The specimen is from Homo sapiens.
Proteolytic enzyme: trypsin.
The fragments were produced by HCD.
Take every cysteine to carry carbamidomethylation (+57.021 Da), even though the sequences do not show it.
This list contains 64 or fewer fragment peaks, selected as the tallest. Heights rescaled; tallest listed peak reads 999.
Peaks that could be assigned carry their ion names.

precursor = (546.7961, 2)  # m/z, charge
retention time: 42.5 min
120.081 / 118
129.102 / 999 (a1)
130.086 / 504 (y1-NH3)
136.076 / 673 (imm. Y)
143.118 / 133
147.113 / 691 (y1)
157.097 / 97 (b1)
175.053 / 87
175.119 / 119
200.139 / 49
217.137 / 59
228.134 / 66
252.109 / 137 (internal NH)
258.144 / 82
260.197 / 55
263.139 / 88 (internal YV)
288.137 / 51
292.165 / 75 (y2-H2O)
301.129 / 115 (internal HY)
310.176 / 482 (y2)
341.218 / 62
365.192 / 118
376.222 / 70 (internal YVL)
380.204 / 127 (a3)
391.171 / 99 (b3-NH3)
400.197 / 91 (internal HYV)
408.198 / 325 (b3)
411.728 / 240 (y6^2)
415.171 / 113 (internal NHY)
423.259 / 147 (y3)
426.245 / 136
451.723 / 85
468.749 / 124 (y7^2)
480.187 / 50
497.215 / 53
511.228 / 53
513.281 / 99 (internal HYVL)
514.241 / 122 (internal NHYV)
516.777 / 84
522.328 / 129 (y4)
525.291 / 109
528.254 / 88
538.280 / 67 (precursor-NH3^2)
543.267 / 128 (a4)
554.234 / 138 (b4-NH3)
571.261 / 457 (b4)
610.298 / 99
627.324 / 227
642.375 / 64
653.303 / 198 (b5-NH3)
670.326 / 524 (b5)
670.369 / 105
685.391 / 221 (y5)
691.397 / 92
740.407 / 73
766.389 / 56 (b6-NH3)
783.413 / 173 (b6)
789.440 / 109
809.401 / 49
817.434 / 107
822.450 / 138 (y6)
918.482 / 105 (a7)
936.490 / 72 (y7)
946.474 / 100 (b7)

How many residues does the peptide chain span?
It contains 8 residues.

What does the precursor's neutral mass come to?
Applying (m/z − 1.00728) × 2 yields 1091.578 Da.

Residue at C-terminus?
Lysine, K.

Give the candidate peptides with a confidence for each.
[Carbamyl]-LNHYVLYK
Confidence: 0.99

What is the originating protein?
26S proteasome non-ATPase regulatory subunit 3 (PSMD3, O43242), residues 108 to 115.

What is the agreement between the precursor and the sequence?
The m/z calculates to 546.7955, so the error is +1.2 ppm.